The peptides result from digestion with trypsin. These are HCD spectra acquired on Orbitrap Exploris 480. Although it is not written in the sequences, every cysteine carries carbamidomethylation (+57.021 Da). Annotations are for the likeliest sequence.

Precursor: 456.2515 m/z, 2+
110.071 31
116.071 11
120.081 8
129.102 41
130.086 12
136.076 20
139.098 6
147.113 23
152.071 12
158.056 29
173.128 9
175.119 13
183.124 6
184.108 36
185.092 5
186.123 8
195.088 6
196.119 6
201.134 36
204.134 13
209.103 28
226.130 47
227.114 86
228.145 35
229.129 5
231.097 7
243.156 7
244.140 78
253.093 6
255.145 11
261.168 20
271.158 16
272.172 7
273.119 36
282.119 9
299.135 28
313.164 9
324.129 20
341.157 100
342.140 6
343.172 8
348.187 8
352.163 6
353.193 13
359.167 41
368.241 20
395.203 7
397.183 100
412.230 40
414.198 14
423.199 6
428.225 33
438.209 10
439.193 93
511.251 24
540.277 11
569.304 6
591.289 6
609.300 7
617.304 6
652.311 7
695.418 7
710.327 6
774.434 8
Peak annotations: y1+ +K at 147.113, y2+ +G at 204.134, y8+ at 774.434, b2+ +HG at 195.088, b3+ +Q[Deamidated] at 324.129, b4+ +V at 423.199, b6+ +VS at 609.300, y1-H2O+ at 129.102, y1-NH3+ at 130.086, y2-H2O+ at 186.123, b6-H2O+ at 591.289, a4+ at 395.203, H immonium at 110.071
Top candidate: HGQ[Deamidated]VVSVGK (90%)
Theoretical neutral mass: 910.4872 Da; Precursor error: +1.3 ppm; Matched intensity: 14%; Bonds covered: 7 of 8; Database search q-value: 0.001; Stretches of unproven order: V5-S6